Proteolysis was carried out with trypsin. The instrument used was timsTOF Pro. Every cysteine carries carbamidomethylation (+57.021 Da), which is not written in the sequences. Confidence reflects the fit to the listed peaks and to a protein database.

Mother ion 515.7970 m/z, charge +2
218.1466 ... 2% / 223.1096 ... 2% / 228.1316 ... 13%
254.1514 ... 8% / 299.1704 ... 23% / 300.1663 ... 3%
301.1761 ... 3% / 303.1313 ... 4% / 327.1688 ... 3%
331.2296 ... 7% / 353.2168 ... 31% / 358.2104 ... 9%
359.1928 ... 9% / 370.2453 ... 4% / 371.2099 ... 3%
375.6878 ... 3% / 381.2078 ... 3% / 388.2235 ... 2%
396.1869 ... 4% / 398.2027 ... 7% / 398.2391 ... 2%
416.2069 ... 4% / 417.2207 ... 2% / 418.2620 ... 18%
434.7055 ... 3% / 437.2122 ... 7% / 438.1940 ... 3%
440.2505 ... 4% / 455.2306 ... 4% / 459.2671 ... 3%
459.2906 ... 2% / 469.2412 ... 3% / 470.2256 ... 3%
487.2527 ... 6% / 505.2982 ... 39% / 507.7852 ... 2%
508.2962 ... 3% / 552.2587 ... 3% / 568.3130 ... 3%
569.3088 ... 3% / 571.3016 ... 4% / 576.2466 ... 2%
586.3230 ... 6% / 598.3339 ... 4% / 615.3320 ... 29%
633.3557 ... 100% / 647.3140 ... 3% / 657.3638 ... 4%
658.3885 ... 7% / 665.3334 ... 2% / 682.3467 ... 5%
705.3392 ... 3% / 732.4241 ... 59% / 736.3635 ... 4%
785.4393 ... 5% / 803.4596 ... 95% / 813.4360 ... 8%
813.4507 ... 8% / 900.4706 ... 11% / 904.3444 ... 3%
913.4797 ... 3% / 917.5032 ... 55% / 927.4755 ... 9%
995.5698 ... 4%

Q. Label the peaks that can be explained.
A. 218.1466 = y2 | 228.1316 = b2 | 299.1704 = b3 | 303.1313 = internal QSS | 331.2296 = y3 | 359.1928 = internal SSLA | 370.2453 = a4 | 381.2078 = b4-NH3 | 398.2391 = b4 | 418.2620 = y4 | 505.2982 = y5 | 633.3557 = y6 | 682.3467 = b7-H2O | 732.4241 = y7 | 785.4393 = y8-H2O | 803.4596 = y8 | 813.4507 = b8 | 900.4706 = y9-NH3 | 917.5032 = y9

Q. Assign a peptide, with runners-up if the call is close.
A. INAVQSSLAK
Confidence in the match: 0.99

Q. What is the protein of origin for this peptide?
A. TonB accessory protein exbB (exbB, A0A0H3CAE9), residues 189 to 198.